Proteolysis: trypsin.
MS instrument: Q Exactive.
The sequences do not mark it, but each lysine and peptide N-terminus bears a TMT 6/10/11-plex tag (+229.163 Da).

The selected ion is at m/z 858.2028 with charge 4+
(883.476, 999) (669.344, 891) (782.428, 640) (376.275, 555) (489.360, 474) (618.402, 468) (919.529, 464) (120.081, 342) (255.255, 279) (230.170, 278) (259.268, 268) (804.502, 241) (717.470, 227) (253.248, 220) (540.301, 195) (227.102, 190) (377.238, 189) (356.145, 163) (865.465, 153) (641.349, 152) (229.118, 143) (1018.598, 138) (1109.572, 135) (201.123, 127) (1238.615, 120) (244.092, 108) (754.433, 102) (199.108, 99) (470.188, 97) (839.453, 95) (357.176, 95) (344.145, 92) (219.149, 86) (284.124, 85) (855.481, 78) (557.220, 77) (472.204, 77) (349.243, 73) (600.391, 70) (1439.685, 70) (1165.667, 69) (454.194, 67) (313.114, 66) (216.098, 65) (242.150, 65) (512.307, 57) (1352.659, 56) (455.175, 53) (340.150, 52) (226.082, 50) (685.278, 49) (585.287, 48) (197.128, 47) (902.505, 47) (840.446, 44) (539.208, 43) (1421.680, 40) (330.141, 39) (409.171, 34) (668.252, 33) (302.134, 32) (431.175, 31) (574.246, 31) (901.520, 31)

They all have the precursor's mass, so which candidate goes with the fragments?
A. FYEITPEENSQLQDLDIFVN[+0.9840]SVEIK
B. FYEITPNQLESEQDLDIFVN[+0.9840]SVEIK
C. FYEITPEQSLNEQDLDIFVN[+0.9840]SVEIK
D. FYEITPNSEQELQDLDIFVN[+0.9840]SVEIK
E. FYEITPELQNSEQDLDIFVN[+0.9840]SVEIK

FYEITPEENSQLQDLDIFVN[+0.9840]SVEIK, candidate A.

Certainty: firm, 99%
Marked peaks: 120.081 imm. F | 199.108 internal TP | 201.123 internal DL-CO | 216.098 internal SQ | 226.082 internal EN-H2O | 227.102 internal PE | 229.118 internal DL | 230.170 cleaved tag | 242.150 internal QL | 244.092 internal EN | 284.124 internal VN[+0.9840]S-H2O | 302.134 internal VN[+0.9840]S | 330.141 internal NSQ | 344.145 internal DLD | 349.243 a1 | 356.145 internal PEE | 357.176 internal LQD | 376.275 y1 | 377.238 b1 | 431.175 internal N[+0.9840]SVE | 470.188 internal PEEN | 472.204 internal QDLD | 489.360 y2 | 512.307 a2 | 540.301 b2 | 557.220 internal PEENS | 600.391 y3-H2O | 618.402 y3 | 641.349 a3 | 669.344 b3 | 685.278 internal PEENSQ | 717.470 y4 | 754.433 a4 | 782.428 b4 | 804.502 y5 | 855.481 a5 | 865.465 b5-H2O | 883.476 b5 | 901.520 y6-H2O | 902.505 y6-NH3 | 919.529 y6 | 1018.598 y7 | 1109.572 b7 | 1165.667 y8 | 1238.615 b8 | 1352.659 b9 | 1421.680 b10-H2O | 1439.685 b10